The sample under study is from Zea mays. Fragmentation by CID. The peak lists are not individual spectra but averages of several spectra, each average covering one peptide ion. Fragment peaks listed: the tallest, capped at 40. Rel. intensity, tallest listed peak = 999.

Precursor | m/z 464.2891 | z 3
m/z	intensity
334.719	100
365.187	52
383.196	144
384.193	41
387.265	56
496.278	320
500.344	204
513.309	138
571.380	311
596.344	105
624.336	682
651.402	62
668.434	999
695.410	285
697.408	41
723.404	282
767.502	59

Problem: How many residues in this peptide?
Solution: Residue count: 12.

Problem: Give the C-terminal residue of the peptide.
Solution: R (arginine).

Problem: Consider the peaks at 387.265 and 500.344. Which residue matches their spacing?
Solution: The peaks are 113.079 apart, matching leucine or isoleucine (L/I) with residue mass 113.084.

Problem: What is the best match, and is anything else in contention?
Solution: RPEIQVPALVLR (prob. 0.99)

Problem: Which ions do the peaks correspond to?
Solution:
ion	m/z
y6²⁺	334.719
b3-H2O	365.187
b3	383.196
b3+i	384.193
y3	387.265
b4	496.278
y4	500.344
y5	571.380
a5	596.344
b5	624.336
y6-NH3	651.402
y6	668.434
a6	695.410
b6	723.404
y7	767.502

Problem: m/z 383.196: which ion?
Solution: m/z 383.196, ion b3, the first 3 residues (RPE), charge 1+.

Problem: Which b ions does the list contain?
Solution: b3, b4, b5 and b6.